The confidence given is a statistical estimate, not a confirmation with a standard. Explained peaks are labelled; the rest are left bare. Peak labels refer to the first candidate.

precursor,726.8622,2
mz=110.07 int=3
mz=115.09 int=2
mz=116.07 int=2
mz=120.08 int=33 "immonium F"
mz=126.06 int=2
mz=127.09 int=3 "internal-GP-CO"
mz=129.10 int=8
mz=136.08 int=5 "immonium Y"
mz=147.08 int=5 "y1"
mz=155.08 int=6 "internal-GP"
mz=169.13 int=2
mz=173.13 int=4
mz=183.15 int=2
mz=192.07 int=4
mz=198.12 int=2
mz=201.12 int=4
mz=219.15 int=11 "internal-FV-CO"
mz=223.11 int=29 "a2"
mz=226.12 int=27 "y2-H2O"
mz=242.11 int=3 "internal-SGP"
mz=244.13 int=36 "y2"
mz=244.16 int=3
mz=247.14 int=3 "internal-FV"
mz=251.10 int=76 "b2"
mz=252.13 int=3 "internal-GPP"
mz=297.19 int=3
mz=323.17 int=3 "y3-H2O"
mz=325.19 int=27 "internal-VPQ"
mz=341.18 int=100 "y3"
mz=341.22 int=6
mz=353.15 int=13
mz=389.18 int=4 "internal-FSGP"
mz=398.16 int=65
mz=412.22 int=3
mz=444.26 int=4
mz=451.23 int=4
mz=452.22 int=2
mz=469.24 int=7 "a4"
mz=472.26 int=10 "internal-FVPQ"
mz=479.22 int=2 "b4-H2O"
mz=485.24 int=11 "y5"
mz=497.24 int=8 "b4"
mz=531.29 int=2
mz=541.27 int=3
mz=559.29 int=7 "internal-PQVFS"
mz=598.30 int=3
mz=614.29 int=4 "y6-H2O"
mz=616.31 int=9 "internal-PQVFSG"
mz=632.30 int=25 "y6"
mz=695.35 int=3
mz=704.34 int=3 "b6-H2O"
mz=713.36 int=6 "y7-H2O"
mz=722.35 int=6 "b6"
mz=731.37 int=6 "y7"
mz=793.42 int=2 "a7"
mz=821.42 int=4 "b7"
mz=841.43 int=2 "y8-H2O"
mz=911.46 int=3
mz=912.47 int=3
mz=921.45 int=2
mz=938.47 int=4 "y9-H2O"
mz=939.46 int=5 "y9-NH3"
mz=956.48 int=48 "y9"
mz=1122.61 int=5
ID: SYFVPQVFSGPPQ, firm, 99%
PTMs: none | Molecular formula: C70H97N15O19 | Precursor mass error: +0.9 ppm | Share of listed intensity explained: 77% | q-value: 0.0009 | Protein: Proteoglycan 4-like (LOC103524980, A0A3Q0INY9) | Residues: 104-116

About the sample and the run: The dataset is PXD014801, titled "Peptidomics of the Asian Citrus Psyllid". The sample originates from Diaphorina citri. No enzymatic digestion preceded the measurement of these peptides. Instrument for these spectra: Orbitrap Fusion Lumos.